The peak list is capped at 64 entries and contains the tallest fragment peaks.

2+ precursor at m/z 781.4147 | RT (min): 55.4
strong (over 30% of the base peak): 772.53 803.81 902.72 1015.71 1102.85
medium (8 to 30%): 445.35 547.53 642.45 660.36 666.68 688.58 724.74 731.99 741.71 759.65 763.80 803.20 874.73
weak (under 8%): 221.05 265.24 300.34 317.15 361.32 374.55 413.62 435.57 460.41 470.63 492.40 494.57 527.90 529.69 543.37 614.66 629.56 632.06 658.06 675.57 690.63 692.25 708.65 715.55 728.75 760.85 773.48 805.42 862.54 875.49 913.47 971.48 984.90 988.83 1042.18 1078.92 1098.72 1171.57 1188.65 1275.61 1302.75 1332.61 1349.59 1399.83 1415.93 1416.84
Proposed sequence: VLGW[Trp->Kynurenin]SIVDNEAGGLK
ID confidence: fairly high, 90%
PTMs: oxidation to kynurenine on W4; Error: +0.0 ppm; Matched intensity: 71%; Cleavages seen: 12 of 14; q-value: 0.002; Residues the ladder does not order: G3-W4
Marked peaks:
300.34: y3-NH3
374.55: y4
445.35: y5
460.41: b4
547.53: b5
642.45: b6-H2O
660.36: b6
666.68: y13-H2O²⁺
675.57: y13²⁺
688.58: y7
731.99: y14²⁺
741.71: b7-H2O
759.65: b7
772.53: precursor-H2O²⁺
803.81: y8
874.73: b8
902.72: y9
988.83: b9
1015.71: y10
1102.85: y11
1188.65: b11
1302.75: b13
1415.93: b14
1416.84: b14 13C

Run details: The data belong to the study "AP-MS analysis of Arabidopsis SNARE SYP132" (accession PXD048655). The sample analysed here came from Arabidopsis thaliana. Recorded for this sample: material: plasma membrane fraction, GFP-trap co-immunoprecipitate. Enzymatic digestion was performed using trypsin. Note that the data were acquired on LTQ Orbitrap Elite with CID fragmentation. Fragment tolerance: 0.5 m/z.